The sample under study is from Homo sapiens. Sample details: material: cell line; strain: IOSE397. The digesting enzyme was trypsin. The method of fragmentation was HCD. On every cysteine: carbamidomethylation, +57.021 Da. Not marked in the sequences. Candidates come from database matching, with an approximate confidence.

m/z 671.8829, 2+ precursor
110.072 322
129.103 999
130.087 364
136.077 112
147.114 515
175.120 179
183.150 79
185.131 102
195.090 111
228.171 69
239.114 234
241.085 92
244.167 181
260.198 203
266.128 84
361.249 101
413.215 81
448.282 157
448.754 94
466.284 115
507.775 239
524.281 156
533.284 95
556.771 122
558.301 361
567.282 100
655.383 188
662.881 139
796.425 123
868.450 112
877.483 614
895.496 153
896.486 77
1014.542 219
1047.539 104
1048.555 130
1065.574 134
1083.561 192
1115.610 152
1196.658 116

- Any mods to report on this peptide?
  No reportable modification.

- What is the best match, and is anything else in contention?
  KVTHGCIVSTIK (prob. 0.99)

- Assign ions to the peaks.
  110.072 imm H, 129.103 y1-H2O, 130.087 y1-NH3, 147.114 y1, 195.090 internal-HG, 228.171 b2, 239.114 internal-TH, 260.198 y2, 361.249 y3, 448.282 y4, 466.284 b4, 507.775 y9++, 533.284 b10-H2O++, 558.301 y10++, 662.881 precursor-H2O++, 796.425 b7, 877.483 y8, 895.496 b8, 1014.542 y9, 1065.574 b10-H2O, 1083.561 b10, 1115.610 y10, 1196.658 b11

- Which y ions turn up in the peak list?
  y1, y2, y3, y4, y8, y9 and y10.

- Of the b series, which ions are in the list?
  b2, b4, b7, b8, b10 and b11.

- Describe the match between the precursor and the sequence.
  The deviation from the calculated m/z of 671.8792 is +5.5 ppm.

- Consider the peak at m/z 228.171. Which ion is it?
  The signal at m/z 228.171 is annotated b2: the first 2 residues (KV), charge 1+.